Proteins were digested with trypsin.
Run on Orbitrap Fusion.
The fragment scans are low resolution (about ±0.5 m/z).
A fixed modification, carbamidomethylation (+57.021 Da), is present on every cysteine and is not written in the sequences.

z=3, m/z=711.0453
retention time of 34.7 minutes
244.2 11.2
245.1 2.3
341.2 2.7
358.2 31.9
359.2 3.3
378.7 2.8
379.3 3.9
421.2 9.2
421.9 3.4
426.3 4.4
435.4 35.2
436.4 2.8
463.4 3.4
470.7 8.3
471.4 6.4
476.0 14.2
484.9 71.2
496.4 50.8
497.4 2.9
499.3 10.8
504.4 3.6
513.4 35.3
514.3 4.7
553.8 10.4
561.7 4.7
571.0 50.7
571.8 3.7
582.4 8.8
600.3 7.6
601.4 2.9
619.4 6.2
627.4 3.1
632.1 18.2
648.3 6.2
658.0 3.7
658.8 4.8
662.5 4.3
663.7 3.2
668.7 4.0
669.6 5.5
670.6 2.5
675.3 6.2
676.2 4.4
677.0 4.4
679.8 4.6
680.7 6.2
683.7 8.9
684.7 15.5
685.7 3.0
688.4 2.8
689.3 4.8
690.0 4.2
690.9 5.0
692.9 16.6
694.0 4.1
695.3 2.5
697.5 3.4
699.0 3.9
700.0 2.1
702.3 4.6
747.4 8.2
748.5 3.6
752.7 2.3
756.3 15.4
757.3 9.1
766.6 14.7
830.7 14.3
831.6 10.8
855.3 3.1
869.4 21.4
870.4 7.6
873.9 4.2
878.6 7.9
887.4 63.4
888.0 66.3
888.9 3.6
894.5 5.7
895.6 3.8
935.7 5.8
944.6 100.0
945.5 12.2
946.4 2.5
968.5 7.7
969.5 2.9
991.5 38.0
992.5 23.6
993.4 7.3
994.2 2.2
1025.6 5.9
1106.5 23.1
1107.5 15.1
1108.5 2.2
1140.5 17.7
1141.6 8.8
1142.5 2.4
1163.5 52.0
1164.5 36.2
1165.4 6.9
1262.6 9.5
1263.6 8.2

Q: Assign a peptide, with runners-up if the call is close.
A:
1. RTAGIQEIVGDPFFEINPK (0.99)

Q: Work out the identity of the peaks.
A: 244.2 = y2 | 358.2 = y3 | 359.2 = y3 13C | 435.4 = b8^2 | 484.9 = b9^2 | 496.4 = y8^2 | 499.3 = b5 | 513.4 = b10^2 | 553.8 = y9^2 | 571.0 = b11^2 | 582.4 = y10^2 | 600.3 = y5 | 601.4 = y5 13C | 619.4 = b12^2 | 627.4 = b6 | 632.1 = y11^2 | 683.7 = b13-H2O^2 | 688.4 = y12^2 | 692.9 = b13^2 | 747.4 = y6 | 748.5 = y6 13C | 756.3 = b7 | 757.3 = b7 13C | 766.6 = b14^2 | 830.7 = b15^2 | 869.4 = b8 | 870.4 = b8 13C | 887.4 = b16^2 | 894.5 = y7 | 895.6 = y7 13C | 944.6 = b17^2 | 968.5 = b9 | 969.5 = b9 13C | 991.5 = y8 | 992.5 = y8 13C | 1025.6 = b10 | 1106.5 = y9 | 1107.5 = y9 13C | 1140.5 = b11 | 1141.6 = b11 13C | 1163.5 = y10 | 1164.5 = y10 13C | 1262.6 = y11 | 1263.6 = y11 13C

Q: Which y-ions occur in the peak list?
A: y2, y3, y5, y6, y7, y8, y9, y10, y11 and y12.

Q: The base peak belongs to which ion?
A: m/z: 944.6 | Ion: b17^2 | Description: the first 17 residues (RTAGIQEIVGDPFFEIN), charge 2+

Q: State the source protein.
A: Formate dehydrogenase subunit alpha (fdhF, A0ABT5UUH0), residues 801 to 819; it is shared, with other genes numbering 2.

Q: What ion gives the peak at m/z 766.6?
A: The ion observed at m/z 766.6 is b14^2. It represents the first 14 residues (RTAGIQEIVGDPFF), charge 2+.